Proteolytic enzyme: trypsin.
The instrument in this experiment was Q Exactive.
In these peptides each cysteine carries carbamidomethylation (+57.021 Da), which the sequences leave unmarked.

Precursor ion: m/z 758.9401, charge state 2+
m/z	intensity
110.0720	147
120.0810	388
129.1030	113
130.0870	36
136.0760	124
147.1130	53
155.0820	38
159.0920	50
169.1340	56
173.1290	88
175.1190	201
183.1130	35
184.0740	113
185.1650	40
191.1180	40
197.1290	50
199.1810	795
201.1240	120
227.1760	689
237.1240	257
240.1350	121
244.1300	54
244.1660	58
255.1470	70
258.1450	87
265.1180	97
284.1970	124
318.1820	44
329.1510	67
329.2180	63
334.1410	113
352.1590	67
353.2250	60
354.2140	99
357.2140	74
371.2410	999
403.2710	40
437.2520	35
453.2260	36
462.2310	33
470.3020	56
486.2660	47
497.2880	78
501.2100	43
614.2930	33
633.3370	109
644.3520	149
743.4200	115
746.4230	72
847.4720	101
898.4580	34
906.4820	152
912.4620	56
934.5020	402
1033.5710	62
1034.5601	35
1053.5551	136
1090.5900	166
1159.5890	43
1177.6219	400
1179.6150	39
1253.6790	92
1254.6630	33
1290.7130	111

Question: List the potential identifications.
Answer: LLISGVSTLFDPVR, probability 99%

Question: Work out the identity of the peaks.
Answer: Imm-F 120.0810, internal-PV-CO 169.1340, internal-IS-CO 173.1290, y1 175.1190, internal-IS-H2O 183.1130, internal-PV 197.1290, a2 199.1810, internal-IS 201.1240, b2 227.1760, internal-ISG-H2O 240.1350, internal-SGV 244.1300, internal-ISG 258.1450, y3-NH3 354.2140, internal-ISGV 357.2140, y3 371.2410, y4 486.2660, y5 633.3370, y6 746.4230, y7 847.4720, y8 934.5020, y9 1033.5710, y10 1090.5900, y11 1177.6219, y12 1290.7130

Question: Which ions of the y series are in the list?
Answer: y1, y3, y4, y5, y6, y7, y8, y9, y10, y11 and y12.

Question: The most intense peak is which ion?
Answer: The signal at m/z 371.2410 corresponds to y3, namely the last 3 residues (PVR), charge 1+.

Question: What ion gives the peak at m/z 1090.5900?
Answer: m/z: 1090.5900 | Ion: y10 | Description: the last 10 residues (GVSTLFDPVR), charge 1+